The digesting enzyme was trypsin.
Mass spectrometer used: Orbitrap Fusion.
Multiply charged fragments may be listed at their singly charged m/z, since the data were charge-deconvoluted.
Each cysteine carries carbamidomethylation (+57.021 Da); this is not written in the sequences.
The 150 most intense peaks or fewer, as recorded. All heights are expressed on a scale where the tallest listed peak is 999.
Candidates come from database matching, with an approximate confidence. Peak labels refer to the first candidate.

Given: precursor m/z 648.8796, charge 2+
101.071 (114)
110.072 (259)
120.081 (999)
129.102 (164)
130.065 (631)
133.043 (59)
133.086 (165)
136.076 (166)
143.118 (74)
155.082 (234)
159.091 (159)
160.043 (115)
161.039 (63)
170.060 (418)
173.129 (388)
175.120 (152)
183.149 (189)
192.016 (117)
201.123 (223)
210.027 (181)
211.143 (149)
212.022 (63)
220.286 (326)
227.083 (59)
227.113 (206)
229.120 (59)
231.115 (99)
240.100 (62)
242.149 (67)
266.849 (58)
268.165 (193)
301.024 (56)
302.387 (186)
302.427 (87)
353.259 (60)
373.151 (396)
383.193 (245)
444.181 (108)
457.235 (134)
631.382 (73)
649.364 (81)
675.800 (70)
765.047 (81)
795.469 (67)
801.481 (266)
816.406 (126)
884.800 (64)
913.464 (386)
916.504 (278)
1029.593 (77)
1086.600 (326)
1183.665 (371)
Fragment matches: y1 175.120, y5 631.382, y7 801.481, y8 916.504, y9 1029.593, y10 1086.600, y11 1183.665, b2 211.143, b3 268.165, a2 183.149, PGID internal 383.193
Match: LPGIDGLTLLER [very strong, 99%]
PTMs: none; Molecular formula: C58H101N15O18; Monoisotopic mass: 1295.7449 Da; Intensity explained: 24%; Bonds covered: 7 of 11; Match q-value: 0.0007